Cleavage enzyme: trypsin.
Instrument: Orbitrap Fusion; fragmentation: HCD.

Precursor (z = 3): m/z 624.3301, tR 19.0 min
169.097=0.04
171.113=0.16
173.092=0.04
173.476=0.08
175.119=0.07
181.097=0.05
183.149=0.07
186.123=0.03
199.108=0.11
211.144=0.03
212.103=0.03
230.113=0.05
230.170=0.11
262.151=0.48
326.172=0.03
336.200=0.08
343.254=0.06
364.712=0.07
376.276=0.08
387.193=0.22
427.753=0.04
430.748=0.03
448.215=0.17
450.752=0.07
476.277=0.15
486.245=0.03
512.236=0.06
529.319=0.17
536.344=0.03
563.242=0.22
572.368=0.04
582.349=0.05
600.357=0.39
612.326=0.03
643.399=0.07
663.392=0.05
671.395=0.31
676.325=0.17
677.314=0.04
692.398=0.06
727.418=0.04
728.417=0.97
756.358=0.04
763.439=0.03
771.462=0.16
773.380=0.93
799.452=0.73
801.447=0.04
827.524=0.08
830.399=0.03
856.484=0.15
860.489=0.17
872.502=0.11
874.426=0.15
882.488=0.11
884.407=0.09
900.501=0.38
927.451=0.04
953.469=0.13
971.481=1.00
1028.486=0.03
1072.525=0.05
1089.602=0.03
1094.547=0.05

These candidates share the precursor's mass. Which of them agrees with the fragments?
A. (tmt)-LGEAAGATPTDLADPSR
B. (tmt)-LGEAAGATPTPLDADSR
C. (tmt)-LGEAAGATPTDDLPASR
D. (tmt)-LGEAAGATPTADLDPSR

B, sequence (tmt)-LGEAAGATPTPLDADSR. Matches (b and y ions) = 15 for A, 18 for B, 15 for C and 15 for D.

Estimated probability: 0.99
Fragment assignments:
ion	m/z
int(TP-CO)	171.113
int(AT)	173.092
y1	175.119
int(TP-H2O)	181.097
int(PL-CO)	183.149
int(TP)	199.108
int(PL)	211.144
int(GAT-H2O)	212.103
int(GAT)	230.113
tag ion	230.170
y2	262.151
int(PLD)	326.172
b1	343.254
y7++	387.193
y4	448.215
y9++	486.245
int(PLDAD)	512.236
b3	529.319
y5	563.242
b4-H2O	582.349
b4	600.357
a5	643.399
b5	671.395
y6	676.325
b6	728.417
y7-NH3	756.358
a7	771.462
y7	773.380
b7	799.452
a8	872.502
y8	874.426
b8-H2O	882.488
b8	900.501
y9-H2O	953.469
y9	971.481
y10	1072.525